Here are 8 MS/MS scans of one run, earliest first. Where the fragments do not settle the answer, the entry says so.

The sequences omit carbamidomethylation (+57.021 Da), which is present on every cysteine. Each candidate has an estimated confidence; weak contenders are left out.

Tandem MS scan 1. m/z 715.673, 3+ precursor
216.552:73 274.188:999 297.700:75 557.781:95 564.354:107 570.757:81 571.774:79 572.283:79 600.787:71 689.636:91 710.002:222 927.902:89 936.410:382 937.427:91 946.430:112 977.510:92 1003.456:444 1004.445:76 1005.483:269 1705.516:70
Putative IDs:
1. RGGIGHGAGGGGAHGGGGAGGGGSDVR (low, 60%)
2. another sequence or form (low, 40%)
Fragment ions:
ion	m/z
y2	274.188
y12	946.430
y13	1003.456
y14^2	570.757
b13	1005.483
b14^2	571.774
b25^2	936.410
y6-H2O	572.283
b25-NH3^2	927.902
prec-NH3^3	710.002

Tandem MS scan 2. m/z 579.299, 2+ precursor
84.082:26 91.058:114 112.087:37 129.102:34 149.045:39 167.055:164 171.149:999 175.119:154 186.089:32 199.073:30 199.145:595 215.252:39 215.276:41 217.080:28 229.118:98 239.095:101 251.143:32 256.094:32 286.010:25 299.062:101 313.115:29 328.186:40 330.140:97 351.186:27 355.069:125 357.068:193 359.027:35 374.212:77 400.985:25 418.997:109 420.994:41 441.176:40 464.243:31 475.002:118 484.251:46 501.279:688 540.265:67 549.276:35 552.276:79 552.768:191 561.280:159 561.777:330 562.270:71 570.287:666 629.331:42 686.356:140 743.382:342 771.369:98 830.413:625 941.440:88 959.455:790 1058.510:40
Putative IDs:
1. VVESGGQPASAR (fairly high, 90%)
Theoretical neutral mass: 1156.5836 Da
Fragment ions:
ion	m/z
y1	175.119
y5	501.279
y6	629.331
y7	686.356
y8	743.382
y9	830.413
y10	959.455
b2	199.145
b3	328.186
y5-NH3	484.251
y10-H2O	941.440
a2	171.149
internal GQ	186.089
internal ES-H2O	199.073
internal ES	217.080
internal VE	229.118
internal SGGQ	330.140
imm(R-NH3)	112.087

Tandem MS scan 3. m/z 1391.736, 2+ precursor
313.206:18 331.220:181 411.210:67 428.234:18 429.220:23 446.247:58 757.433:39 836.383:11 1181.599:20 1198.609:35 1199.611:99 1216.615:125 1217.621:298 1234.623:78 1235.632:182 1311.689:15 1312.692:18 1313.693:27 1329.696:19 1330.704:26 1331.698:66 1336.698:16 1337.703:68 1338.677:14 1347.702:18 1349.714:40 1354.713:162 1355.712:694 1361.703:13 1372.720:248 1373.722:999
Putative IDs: unassigned

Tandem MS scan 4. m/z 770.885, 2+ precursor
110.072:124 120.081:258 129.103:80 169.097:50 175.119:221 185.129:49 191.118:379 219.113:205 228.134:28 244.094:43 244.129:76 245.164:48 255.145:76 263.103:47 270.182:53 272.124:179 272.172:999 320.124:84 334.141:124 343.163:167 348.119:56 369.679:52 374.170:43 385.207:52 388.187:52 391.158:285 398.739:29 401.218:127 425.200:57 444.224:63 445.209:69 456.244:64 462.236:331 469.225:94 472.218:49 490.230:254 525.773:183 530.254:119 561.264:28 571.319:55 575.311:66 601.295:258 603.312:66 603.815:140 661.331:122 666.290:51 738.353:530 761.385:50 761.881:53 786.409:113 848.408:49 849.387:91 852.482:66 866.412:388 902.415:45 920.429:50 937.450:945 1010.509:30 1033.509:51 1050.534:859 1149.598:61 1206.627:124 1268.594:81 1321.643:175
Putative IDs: none found

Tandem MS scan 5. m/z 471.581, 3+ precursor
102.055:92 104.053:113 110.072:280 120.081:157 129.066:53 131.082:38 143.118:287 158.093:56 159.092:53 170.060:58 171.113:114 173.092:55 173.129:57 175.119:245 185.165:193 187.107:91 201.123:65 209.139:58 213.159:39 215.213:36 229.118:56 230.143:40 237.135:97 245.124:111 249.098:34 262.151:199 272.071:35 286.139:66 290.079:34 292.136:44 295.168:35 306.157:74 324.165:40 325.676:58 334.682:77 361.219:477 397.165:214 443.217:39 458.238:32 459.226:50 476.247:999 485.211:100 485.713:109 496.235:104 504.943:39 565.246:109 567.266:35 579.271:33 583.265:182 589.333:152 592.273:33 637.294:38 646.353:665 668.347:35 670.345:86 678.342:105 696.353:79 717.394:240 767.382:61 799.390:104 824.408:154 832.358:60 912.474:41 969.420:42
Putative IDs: not identified

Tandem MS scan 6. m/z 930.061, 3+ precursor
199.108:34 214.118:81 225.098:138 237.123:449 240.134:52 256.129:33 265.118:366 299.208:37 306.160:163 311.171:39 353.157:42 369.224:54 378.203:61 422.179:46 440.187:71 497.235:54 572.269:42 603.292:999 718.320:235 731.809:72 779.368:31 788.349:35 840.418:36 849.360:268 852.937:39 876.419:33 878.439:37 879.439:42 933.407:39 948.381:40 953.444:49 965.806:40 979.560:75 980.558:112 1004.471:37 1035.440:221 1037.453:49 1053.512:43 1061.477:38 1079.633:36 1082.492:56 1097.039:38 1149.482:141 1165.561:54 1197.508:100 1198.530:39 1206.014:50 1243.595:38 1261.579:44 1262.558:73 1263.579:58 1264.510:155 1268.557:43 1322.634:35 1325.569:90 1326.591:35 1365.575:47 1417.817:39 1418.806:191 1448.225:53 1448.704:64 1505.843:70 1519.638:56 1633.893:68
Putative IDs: none found
Seems to contain ions of: SHGASPLEVPTIAVEPPR/2 at m/z 929.00, with b2 225.098, b4 353.157, y3 369.224, b5 440.187, b8 779.368, b9 878.439, y9 979.560

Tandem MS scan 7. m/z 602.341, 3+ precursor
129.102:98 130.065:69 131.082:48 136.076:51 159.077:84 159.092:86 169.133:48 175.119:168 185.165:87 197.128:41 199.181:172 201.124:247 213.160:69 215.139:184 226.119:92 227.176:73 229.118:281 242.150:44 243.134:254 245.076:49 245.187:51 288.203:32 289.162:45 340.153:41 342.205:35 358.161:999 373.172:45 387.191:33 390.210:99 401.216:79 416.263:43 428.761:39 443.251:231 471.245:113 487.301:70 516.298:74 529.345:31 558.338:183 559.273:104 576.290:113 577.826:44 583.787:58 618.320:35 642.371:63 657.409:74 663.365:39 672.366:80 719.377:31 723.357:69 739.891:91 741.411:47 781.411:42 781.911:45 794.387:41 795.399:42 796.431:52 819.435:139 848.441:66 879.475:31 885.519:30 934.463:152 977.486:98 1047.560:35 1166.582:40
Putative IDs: unknown

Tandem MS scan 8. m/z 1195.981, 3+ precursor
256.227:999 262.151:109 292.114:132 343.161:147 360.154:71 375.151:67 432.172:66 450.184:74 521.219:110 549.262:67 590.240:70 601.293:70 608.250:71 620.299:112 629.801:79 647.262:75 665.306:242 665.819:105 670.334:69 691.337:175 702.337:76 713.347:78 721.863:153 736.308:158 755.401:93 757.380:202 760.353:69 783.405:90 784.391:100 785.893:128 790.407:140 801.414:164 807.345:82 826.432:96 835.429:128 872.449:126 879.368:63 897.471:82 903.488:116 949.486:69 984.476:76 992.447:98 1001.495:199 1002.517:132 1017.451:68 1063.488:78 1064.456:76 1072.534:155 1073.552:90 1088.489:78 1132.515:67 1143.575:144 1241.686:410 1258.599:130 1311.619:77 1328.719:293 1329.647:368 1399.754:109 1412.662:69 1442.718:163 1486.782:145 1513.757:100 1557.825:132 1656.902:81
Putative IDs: not identified

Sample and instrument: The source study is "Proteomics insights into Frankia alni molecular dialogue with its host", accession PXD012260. Source species: Frankia alni ACN14a. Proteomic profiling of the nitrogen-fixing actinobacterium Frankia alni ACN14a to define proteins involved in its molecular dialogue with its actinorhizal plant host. Recorded for this sample: strain: ACN14a. Peptides were produced with trypsin as the protease. Instrument for these spectra: Q Exactive.